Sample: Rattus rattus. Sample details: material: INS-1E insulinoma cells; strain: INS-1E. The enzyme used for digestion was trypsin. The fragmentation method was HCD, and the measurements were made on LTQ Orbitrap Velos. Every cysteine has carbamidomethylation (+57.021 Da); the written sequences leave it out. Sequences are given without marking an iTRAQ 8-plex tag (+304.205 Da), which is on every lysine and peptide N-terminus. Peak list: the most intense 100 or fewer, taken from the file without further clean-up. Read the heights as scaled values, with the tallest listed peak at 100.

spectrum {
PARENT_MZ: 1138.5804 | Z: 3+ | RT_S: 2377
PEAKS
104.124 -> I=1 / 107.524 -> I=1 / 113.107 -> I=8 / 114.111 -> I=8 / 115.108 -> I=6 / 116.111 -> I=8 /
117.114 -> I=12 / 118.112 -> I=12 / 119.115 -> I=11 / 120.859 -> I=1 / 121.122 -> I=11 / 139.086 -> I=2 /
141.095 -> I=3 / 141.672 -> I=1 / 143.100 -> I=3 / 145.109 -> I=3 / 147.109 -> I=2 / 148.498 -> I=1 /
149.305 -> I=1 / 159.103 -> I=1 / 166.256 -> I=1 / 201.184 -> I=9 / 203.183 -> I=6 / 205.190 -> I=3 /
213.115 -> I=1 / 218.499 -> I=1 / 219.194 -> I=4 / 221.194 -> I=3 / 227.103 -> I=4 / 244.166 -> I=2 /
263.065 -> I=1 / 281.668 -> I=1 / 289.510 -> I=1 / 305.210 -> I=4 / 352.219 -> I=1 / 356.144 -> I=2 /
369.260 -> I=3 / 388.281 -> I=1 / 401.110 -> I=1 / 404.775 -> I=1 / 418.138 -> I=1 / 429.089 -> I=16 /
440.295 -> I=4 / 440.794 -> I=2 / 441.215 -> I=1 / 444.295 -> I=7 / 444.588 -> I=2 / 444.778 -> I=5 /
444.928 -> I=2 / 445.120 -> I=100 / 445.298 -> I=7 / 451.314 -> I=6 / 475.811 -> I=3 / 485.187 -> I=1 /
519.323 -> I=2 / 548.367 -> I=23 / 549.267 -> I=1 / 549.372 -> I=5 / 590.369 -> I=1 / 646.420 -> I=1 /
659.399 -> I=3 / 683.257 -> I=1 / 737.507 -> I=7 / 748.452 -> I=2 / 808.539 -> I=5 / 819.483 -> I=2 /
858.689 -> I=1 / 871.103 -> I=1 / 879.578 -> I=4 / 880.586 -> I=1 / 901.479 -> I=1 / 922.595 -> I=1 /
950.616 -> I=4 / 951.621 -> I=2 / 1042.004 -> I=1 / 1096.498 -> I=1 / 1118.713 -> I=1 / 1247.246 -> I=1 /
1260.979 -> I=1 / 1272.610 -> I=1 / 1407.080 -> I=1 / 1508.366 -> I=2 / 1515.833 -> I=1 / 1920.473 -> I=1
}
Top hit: KAAAPAPEEEM(+15.99)DECEQALAAEPK
Assignment confidence: 90%
Modified residues: oxidation on M11 | Calculated monoisotopic mass: 3412.7259 Da | Bonds covered: 9 of 22 | Neutral mass: 3412.719 Da | Residues the ladder does not order: P5-A6, P7-L18, A20-E21
Explained peaks: 548.37 = y(2); 118.11 = reporter ion; 117.11 = reporter ion; 121.12 = reporter ion; 119.12 = reporter ion; 113.11 = reporter ion; 116.11 = reporter ion; 114.11 = reporter ion; 737.51 = b(1); 115.11 = reporter ion; 451.31 = y(1); 549.37 = y(2) 13C; 808.54 = b(2); 879.58 = b(3); 440.30 = b(3)^2+; 950.62 = b(4); 305.21 = tag ion; 475.81 = b(4)^2+; 369.26 = b(1)^2+; 659.40 = y(3)-H2O; 356.14 = int PEE; 951.62 = b(4) 13C; 440.79 = b(3)^2+ 13C; 748.45 = y(4); 819.48 = y(5); 880.59 = b(3) 13C; 404.78 = b(2)^2+; 485.19 = int PEEE; 1118.71 = b(6); 418.14 = int CEQ